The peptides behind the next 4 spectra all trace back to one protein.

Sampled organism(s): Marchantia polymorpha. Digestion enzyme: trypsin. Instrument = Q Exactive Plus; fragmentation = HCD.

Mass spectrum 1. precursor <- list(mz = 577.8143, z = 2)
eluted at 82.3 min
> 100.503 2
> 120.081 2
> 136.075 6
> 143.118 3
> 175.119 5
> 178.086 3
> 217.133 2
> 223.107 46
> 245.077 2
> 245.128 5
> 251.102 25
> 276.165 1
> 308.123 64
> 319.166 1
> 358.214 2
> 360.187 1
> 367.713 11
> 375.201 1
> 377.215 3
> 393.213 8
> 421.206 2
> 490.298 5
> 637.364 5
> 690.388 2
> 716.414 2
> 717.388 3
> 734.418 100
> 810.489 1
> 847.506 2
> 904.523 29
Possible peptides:
  SYGLPFITTR - 99%
Peak labels: imm. F 120.081 | imm. Y 136.075 | y1 175.119 | internal-PF-CO 217.133 | a2 223.107 | internal-PF 245.128 | b2 251.102 | y2 276.165 | b3 308.123 | internal-LPF 358.214 | y3-NH3 360.187 | y6++ 367.713 | y3 377.215 | a4 393.213 | b4 421.206 | y4 490.298 | y5 637.364 | y6-H2O 716.414 | y6-NH3 717.388 | y6 734.418 | y7 847.506 | y8 904.523

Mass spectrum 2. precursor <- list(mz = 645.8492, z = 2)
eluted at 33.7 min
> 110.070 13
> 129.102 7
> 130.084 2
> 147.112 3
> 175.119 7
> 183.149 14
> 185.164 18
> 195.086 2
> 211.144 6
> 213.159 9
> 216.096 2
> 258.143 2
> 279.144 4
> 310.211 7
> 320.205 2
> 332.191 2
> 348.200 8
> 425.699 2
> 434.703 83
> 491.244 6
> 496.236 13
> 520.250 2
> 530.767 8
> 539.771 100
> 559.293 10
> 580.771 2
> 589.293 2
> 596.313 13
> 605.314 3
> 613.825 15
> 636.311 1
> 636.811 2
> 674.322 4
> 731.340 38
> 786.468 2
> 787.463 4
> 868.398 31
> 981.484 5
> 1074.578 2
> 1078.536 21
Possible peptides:
  VLPIHGDGNNVR - 99%
Peak labels: imm. H 110.070 | y1 175.119 | internal-LP-CO 183.149 | a2 185.164 | internal-HG 195.086 | internal-LP 211.144 | b2 213.159 | b3 310.211 | internal-PIH 348.200 | y8-H2O++ 425.699 | y8++ 434.703 | y9++ 491.244 | internal-PIHGD 520.250 | y10-H2O++ 530.767 | y10++ 539.771 | y5 559.293 | y11++ 596.313 | y6 674.322 | y7 731.340 | y8 868.398 | y9 981.484 | y10 1078.536

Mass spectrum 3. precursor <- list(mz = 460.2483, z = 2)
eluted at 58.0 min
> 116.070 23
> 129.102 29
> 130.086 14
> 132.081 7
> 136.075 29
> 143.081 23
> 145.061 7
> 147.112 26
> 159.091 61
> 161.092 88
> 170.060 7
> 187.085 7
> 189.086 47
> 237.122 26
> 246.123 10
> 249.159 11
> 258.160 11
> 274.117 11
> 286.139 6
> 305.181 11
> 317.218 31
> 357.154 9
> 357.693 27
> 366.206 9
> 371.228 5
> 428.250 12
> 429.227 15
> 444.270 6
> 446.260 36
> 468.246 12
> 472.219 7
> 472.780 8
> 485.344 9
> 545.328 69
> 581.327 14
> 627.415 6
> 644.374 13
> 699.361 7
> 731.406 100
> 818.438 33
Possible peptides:
  TSWVEGLK - 99%
Peak labels: y1-H2O 129.102 | y1-NH3 130.086 | y1 147.112 | imm. W 159.091 | a2 161.092 | b2 189.086 | internal-SW-CO 246.123 | internal-SW 274.117 | internal-VEG 286.139 | y3 317.218 | b3-H2O 357.154 | y6-NH3++ 357.693 | y6++ 366.206 | y4-H2O 428.250 | y4 446.260 | internal-WVEG 472.219 | y5 545.328 | y6 731.406 | y7 818.438

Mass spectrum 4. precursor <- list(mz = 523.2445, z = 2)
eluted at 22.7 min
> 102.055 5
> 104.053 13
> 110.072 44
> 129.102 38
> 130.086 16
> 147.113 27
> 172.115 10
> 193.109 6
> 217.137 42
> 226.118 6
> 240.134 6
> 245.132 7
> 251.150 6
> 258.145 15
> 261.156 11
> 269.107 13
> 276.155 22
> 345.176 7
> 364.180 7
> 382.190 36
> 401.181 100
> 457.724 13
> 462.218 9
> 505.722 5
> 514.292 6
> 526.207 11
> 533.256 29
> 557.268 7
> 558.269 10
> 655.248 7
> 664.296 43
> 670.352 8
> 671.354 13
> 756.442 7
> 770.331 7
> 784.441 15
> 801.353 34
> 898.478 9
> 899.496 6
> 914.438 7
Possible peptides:
  MLHMAGEEK - 99%
Peak labels: imm. E 102.055 | imm. M 104.053 | imm. H 110.072 | y1-H2O 129.102 | y1-NH3 130.086 | y1 147.113 | a2 217.137 | b2 245.132 | internal-LH 251.150 | y2-H2O 258.145 | internal-HM 269.107 | y2 276.155 | b3-H2O 364.180 | b3 382.190 | y7++ 401.181 | y8++ 457.724 | y4 462.218 | y5 533.256 | y6 664.296 | b7 770.331 | y7 801.353 | y8 914.438

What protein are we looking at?
UDP-glucose 4,6-dehydratase (AXG93_4666s1170, A0A176W4M3).

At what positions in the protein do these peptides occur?
SYGLPFITTR (181-190), VLPIHGDGNNVR (217-228), TSWVEGLK (311-318), MLHMAGEEK (344-352).

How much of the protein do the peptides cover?
They cover 39 of 683 residues (6%).